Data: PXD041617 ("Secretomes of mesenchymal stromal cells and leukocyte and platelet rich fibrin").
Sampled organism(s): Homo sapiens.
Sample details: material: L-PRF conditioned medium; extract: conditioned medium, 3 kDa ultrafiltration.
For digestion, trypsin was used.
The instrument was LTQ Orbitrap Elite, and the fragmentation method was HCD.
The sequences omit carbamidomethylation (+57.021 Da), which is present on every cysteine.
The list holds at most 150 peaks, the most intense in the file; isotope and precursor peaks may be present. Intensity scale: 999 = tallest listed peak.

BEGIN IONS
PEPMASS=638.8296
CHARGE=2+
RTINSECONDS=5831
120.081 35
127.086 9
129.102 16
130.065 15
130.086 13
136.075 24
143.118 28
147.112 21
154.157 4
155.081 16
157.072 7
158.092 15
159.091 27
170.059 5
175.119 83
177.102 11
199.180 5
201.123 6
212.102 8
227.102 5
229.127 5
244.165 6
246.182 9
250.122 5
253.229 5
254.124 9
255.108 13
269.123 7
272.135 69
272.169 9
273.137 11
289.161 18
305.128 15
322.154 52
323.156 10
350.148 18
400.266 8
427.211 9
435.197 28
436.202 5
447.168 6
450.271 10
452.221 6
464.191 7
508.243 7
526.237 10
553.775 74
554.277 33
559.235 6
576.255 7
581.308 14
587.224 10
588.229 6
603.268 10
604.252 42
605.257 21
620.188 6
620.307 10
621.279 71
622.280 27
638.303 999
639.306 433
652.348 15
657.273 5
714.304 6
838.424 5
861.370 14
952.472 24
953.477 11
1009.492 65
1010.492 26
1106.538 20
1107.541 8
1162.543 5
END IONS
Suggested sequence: AVPGGGWAMGFVK
Probability: 0.99
Other contenders: none
Modified residues: none; Calculated monoisotopic mass: 1275.6434 Da; Mass error: +1.0 ppm; Cleavages seen: 9 of 12; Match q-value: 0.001; Protein: Endonuclease domain-containing 1 protein (ENDOD1, O94919); Location: 226-238; Taxon: Homo sapiens; Precursor neutral mass: 1275.645 Da; Termini: one end was not made by the enzyme
Peak labels: Imm-F = 120.081; y1-H2O = 129.102; y1-NH3 = 130.086; a2 = 143.118; y1 = 147.112; Imm-W = 159.091; int(PGG) = 212.102; y2 = 246.182; int(PGGG) = 269.123; y4 = 450.271; int(PGGGWA) = 526.237; y11^2 = 553.775; y11^2 iso1 = 554.277; y5 = 581.308; y6 = 652.348; y7 = 838.424; y9 = 952.472; y9 iso1 = 953.477; y10 = 1009.492; y10 iso1 = 1010.492; y11 = 1106.538; y11 iso1 = 1107.541